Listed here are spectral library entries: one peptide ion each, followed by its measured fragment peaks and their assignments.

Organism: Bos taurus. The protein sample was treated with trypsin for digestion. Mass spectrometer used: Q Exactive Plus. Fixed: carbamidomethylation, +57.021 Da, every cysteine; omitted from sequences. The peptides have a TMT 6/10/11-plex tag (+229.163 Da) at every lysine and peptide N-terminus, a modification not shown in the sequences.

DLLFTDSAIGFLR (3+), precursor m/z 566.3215
110.072	8	?
113.060	10	?
120.081	100	immonium F
120.227	9	?
133.086	12	?
136.075	67	?
147.636	9	?
175.119	14	y1
215.138	9	?
217.081	13	int(TD)
230.169	35	intact tag
233.077	8	?
322.711	9	?
345.197	12	b1
376.274	29	?
456.797	14	?
458.278	23	b2
473.334	9	?
492.292	17	y4
523.340	11	?
545.272	16	?
571.361	37	b3
605.375	12	y5
616.313	27	?
704.404	8	?
718.438	12	b4
763.383	15	?
Match probability: 99%

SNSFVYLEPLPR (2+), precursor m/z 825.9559
112.087	10	immonium R-NH3
115.087	10	?
120.081	17	immonium F
136.076	29	immonium Y
140.082	13	?
158.092	10	y1-NH3
175.119	22	y1
176.159	8	?
183.149	11	int(PL-CO)
188.159	8	?
195.112	6	?
211.143	6	int(PL)
212.139	12	?
230.150	5	?
230.170	68	intact tag
248.180	5	?
249.160	5	?
255.145	78	y2-NH3
272.171	31	y2
289.207	11	a1
317.201	21	b1
349.149	5	int(NSF)
376.274	10	?
382.711	5	?
390.727	5	?
403.248	5	a2
431.244	12	b2
464.244	7	?
465.283	7	y4-NH3
482.308	100	y4
490.276	8	?
518.277	19	b3
547.341	5	?
598.338	7	?
611.356	5	y5
637.351	16	a4
647.334	5	b4-H2O
661.381	7	?
665.345	36	b4
708.372	8	?
724.437	6	y6
736.421	8	a5
764.413	48	b5
780.445	7	?
798.457	10	?
816.947	6	parent-H2O 2+
817.443	10	parent-NH3 2+
887.496	11	y7
899.491	7	?
911.542	6	?
927.476	38	b6
986.562	9	y8
1040.564	22	b7
1133.630	7	y9
1141.611	5	a8
1169.601	31	b8
1220.666	9	y10
1334.712	9	y11
1379.746	5	b10
1421.739	10	?
1475.757	5	?
1492.775	16	?
1493.777	30	?
1496.785	19	?
Match probability: 99%